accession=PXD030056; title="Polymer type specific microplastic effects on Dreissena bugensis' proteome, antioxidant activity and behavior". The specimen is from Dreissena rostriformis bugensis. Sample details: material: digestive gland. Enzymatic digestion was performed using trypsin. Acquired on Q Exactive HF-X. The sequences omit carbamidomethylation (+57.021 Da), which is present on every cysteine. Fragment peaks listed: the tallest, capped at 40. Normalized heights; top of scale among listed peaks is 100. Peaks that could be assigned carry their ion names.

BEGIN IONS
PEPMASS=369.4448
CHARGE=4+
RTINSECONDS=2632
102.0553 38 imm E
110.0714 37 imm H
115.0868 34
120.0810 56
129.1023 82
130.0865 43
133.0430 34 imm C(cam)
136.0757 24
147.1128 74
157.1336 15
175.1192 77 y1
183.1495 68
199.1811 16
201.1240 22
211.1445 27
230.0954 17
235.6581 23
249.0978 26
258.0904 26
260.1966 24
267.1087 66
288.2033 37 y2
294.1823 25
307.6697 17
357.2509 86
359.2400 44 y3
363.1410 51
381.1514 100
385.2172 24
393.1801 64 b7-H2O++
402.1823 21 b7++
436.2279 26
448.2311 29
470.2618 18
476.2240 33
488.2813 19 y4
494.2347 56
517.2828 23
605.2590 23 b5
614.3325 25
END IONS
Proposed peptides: {"VCHAHPTIAEALR": 0.99}
Modified residues: only the fixed ones
Formula: C63H103N21O18S
Precursor mass error: -0.7 ppm
Bond coverage: 6 of 12
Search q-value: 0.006
Protein match: Dihydrolipoyl dehydrogenase (DPMN_117738, A0A9D4GJK4)
Protein positions: 480-492
Observed mass: 1473.750 Da
Residues whose order the peaks leave open: V1-H5, P6-T7, I8-A9